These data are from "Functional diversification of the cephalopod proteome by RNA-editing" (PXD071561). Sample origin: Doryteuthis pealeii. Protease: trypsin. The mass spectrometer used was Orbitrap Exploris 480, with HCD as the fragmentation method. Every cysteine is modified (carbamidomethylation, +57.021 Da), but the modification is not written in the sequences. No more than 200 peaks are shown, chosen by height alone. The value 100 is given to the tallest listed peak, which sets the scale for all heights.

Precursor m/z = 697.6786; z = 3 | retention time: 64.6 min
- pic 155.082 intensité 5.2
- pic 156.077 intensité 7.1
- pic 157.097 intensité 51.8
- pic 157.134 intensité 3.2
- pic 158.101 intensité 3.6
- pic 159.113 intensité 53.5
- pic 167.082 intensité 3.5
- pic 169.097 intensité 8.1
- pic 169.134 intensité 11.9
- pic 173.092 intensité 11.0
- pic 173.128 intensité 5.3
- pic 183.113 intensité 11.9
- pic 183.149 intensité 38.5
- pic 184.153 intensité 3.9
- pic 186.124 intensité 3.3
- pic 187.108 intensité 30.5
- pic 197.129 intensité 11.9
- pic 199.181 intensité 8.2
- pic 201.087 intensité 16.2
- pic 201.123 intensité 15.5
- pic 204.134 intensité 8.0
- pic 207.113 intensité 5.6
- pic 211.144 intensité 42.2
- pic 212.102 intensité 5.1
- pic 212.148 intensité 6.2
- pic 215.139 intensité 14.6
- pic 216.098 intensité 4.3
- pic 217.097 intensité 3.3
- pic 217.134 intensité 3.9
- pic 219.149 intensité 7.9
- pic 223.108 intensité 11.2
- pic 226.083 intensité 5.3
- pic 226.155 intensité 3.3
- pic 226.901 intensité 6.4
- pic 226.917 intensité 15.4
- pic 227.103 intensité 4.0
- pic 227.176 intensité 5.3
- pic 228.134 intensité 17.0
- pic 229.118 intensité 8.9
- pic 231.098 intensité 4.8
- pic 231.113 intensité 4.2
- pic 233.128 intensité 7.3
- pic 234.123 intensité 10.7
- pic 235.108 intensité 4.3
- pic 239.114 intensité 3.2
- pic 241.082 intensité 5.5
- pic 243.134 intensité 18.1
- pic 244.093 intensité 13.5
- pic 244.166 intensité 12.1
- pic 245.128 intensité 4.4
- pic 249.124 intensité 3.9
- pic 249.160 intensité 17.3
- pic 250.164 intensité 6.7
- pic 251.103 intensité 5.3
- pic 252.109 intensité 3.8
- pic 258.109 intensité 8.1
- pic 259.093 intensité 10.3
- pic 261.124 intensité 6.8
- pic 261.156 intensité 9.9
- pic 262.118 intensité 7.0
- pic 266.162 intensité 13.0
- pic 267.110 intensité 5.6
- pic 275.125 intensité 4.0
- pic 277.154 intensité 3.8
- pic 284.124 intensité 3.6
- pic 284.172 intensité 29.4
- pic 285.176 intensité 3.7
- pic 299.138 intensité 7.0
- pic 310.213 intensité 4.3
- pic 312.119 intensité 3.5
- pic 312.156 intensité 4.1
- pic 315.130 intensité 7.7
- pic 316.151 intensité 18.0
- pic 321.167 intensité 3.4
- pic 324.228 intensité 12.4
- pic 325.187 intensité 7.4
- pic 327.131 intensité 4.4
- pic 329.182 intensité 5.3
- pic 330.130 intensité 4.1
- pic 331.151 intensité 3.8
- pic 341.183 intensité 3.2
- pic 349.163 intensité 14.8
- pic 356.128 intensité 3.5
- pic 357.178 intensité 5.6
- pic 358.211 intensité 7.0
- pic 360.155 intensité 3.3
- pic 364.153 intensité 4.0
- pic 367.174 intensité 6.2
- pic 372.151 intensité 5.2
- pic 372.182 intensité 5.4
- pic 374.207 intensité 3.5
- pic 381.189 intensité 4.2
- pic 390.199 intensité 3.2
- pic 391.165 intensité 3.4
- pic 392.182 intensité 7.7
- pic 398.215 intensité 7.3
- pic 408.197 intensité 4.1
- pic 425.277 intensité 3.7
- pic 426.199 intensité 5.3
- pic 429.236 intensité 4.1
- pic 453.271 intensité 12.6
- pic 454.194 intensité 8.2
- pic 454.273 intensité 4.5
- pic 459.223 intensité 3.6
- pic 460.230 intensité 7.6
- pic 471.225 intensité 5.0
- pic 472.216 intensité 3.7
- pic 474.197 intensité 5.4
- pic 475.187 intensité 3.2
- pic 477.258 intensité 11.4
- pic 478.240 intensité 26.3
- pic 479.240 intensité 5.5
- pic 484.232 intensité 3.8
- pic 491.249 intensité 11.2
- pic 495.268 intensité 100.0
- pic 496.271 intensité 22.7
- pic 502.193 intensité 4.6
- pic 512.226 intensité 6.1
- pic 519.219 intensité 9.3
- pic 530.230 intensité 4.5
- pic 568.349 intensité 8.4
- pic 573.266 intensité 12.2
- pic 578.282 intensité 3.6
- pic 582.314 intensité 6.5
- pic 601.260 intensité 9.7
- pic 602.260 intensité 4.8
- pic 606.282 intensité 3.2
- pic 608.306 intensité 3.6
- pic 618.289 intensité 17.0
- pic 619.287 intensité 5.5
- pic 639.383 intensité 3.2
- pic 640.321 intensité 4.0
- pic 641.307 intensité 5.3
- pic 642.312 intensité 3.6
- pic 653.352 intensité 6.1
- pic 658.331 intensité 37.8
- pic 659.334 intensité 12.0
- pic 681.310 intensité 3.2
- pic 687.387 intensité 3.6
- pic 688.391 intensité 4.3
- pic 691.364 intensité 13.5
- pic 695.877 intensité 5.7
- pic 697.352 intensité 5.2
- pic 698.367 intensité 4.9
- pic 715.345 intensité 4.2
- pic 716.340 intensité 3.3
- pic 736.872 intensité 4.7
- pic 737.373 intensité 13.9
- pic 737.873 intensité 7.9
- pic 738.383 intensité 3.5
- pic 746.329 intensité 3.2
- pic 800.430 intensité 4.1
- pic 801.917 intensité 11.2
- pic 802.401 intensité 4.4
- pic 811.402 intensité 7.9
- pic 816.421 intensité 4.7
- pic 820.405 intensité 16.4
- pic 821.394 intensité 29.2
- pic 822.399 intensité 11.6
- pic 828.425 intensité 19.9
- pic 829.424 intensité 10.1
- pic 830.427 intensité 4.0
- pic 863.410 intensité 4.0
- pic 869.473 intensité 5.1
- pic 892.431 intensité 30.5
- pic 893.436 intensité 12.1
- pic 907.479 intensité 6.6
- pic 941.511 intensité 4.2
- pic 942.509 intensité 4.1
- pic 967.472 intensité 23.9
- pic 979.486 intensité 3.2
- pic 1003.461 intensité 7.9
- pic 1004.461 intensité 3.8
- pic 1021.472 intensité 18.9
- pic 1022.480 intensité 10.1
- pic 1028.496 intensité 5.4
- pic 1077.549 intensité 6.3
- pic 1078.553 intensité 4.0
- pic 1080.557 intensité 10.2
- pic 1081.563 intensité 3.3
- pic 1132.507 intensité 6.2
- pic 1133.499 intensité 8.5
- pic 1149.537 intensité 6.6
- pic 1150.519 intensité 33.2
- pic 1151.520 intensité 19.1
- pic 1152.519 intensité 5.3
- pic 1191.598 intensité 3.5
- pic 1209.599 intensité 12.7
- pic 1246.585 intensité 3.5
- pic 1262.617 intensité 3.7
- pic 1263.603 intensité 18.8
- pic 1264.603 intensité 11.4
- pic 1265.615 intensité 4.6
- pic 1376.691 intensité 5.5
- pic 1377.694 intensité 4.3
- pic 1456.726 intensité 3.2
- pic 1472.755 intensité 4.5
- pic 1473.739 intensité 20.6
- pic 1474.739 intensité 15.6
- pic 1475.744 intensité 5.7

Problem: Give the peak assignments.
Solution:
b2 157.097
b2 13C 158.101
b3 228.134
int. GAE 258.109
y2-H2O 266.162
y2 284.172
y2 13C 285.176
int. EQ(+0.98)A-H2O 312.119
int. AEN 315.130
int. PLI 324.228
a4 329.182
int. EQ(+0.98)A 330.130
int. PNH 349.163
b4 357.178
int. FPL 358.211
int. Q(+0.98)AY 364.153
int. GAEN 372.151
y3-NH3 381.189
y3 398.215
int. PLIE 453.271
b5-NH3 454.194
int. PLIE 13C 454.273
b5 471.225
y4-H2O 477.258
y4-NH3 478.240
y4-NH3 13C 479.240
y4 495.268
y4 13C 496.271
int. YPNH 512.226
int. PLIEQ(+0.98) 582.314
b6-NH3 601.260
b6-NH3 13C 602.260
b6 618.289
b6 13C 619.287
y5-NH3 641.307
y5-NH3 13C 642.312
int. PLIEQ(+0.98)A 653.352
y5 658.331
y5 13C 659.334
b7 715.345
y12²⁺ 737.373
y12²⁺ 13C 737.873
a8 800.430
y13-NH3²⁺ 802.401
b8-NH3 811.402
y6 821.394
y6 13C 822.399
b8 828.425
b8 13C 829.424
b8 13C2 830.427
y7 892.431
y7 13C 893.436
b9 941.511
b9 13C 942.509
y8 1021.472
y8 13C 1022.480
y9-H2O 1132.507
y9-NH3 1133.499
y9 1150.519
y9 13C 1151.520
y9 13C2 1152.519
y10-NH3 1246.585
y10 1263.603
y10 13C 1264.603
y10 13C2 1265.615
y11 1376.691
y11 13C 1377.694
y12 1473.739
y12 13C 1474.739
y12 13C2 1475.744

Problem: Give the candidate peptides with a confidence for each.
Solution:
  VGAENFPLIEQ(+0.98)AYYPNHK	99%

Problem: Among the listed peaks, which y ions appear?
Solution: y2, y3, y4, y5, y6, y7, y8, y9, y10, y11 and y12.

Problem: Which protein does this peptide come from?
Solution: Synapsin-1 (O76323), residues 216 to 233; it is shared, with other genes numbering 1.

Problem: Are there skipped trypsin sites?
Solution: No.